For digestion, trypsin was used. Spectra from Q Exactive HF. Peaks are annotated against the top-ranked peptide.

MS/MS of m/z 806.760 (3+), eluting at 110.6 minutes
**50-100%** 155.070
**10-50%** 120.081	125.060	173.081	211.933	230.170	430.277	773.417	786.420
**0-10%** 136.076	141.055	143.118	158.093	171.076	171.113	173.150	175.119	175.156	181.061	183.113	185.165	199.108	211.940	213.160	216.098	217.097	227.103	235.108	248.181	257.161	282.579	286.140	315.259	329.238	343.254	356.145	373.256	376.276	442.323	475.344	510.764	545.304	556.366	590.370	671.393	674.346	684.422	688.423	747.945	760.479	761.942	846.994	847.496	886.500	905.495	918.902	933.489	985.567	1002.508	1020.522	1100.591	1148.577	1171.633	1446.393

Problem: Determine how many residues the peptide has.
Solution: Length: 20 residues.

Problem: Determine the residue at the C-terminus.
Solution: Arginine, symbol R.

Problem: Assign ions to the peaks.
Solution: y1 +R = 175.119 | y3 +VV = 373.256 | y4 +G = 430.277 | y5 +D = 545.304 | y6 +E = 674.346 | y7 +V = 773.417 | y8 +L = 886.500 | y9 +V = 985.567 | y10 +D = 1100.591 | y11 +A = 1171.633 | b1 +[TMT6plex]-I = 343.254 | b2 +V = 442.323 | b3 +N = 556.366 | b4 +D = 671.393 | b5 +D = 786.420 | b6 +F = 933.489 | b7 +S = 1020.522 | b8 +Q = 1148.577 | y1-NH3 = 158.093 | y2-NH3 = 257.161 | b7-H2O = 1002.508 | a1 = 315.259 | a6 = 905.495 | int(VA-CO) = 143.118 | int(VA) = 171.113 | int(VL-CO) = 185.165 | int(VL) = 213.160 | int(SQ) = 216.098 | int(FS-H2O) = 217.097 | int(FS) = 235.108 | int(VAD) = 286.140 | immonium F = 120.081 | tag ion = 230.170

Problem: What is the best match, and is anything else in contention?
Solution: {"[TMT6plex]-IVNDDFSQVADVLVEDGVVR": "near certain"}

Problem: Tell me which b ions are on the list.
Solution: b1, b2, b3, b4, b5, b6, b7 and b8.

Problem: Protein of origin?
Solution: Dihydropyrimidinase (Dpys, Q9EQF5), residues 14 to 33.

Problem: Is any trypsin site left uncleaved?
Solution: No.

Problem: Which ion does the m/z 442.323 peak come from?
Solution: m/z 442.323 = b2; the first 2 residues (IV), charge 1+.